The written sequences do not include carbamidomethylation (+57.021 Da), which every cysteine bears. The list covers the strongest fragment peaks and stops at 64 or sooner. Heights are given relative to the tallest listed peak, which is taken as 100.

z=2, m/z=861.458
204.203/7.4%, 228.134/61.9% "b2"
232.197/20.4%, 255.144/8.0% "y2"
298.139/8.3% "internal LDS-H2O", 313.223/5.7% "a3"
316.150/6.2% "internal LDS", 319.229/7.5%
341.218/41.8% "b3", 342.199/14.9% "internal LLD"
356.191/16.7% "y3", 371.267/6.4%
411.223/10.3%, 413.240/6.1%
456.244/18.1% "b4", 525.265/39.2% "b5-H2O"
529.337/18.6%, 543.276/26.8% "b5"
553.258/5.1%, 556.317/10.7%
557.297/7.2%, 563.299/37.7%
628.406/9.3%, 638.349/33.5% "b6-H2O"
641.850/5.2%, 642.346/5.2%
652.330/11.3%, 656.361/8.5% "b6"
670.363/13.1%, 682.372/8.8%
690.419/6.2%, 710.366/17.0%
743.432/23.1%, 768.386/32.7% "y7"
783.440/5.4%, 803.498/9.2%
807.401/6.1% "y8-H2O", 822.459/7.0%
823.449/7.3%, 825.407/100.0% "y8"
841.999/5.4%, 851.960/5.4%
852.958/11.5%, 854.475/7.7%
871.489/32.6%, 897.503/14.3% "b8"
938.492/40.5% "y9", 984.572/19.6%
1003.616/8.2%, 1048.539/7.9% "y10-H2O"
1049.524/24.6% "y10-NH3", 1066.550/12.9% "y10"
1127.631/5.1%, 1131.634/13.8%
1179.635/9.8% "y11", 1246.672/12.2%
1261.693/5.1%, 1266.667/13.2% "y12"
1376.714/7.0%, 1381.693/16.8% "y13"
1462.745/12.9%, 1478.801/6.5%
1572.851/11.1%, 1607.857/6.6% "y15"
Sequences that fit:
1. [Carbamyl]-ALLDSLQLGPDSLTVH [very strong]
PTMs: carbamylation on the N-terminus
Bond coverage: 11 of 15
From protein: Neutral alpha-glucosidase AB (GANAB, Q14697)
Position in protein: 62-77
Species: Homo sapiens
Observed mass: 1720.901 Da
Order not fixed by the main ion series: P10-L13, V15-H16

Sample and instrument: The sample was prepared from Homo sapiens. The sample: strain: BT-474; material: cultured breast cancer cells; extract: full proteome, hydrophilic strong anion exchange fractionation; fraction: 14. Fragment ions were generated by HCD.